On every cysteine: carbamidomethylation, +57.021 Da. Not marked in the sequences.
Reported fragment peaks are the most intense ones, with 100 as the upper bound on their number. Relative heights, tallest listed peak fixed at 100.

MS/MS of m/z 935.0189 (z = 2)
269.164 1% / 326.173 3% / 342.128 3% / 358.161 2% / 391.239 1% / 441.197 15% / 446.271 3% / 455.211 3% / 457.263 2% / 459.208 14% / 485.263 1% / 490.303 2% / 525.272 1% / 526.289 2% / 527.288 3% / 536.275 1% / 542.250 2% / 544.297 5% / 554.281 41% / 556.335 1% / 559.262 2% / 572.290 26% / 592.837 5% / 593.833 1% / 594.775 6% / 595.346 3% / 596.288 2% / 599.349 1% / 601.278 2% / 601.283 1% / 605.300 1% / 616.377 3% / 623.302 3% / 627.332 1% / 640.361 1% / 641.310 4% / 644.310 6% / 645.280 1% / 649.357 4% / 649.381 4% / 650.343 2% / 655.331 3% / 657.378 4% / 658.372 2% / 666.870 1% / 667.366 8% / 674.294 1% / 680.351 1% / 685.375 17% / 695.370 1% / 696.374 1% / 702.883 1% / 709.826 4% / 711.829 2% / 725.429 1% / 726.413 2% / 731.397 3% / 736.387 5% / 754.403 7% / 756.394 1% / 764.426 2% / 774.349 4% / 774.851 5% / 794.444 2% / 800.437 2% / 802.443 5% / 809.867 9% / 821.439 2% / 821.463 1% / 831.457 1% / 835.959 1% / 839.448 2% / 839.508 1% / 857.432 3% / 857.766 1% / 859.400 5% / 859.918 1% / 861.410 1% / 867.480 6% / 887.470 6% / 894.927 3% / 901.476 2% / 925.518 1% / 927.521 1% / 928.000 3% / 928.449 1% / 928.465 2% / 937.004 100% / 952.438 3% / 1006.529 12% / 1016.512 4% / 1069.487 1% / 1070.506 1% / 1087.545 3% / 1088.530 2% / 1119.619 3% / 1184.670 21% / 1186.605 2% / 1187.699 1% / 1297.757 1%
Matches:
1) DIETLLPIENAAVVIMK - 90%
Modified residues: none; Monoisotopic mass: 1868.0329 Da; Explained intensity: 38%; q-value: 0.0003; Order not fixed by the main ion series: D1-E3, P7-V13, I15-K17
Peaks accounted for: b3 = 358.161 | y3 = 391.239 | b4-H2O = 441.197 | internal IETL = 457.263 | b4 = 459.208 | y4 = 490.303 | a5 = 544.297 | b5-H2O = 554.281 | b5 = 572.290 | y11²⁺ = 592.837 | y12²⁺ = 649.381 | a6 = 657.378 | b6-H2O = 667.366 | b6 = 685.375 | b7-H2O = 764.426 | b9-H2O = 1006.529 | y11 = 1184.670 | y12 = 1297.757

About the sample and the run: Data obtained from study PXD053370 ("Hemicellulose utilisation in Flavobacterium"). In terms of species, the sample is from Flavobacterium sp. F52. Conditions of this sample: strain: DSM2064 (UW101); material: whole cells; medium: minimal A medium with xyloglucan. Digestion protease: trypsin. Mass spectrometer: Orbitrap Fusion.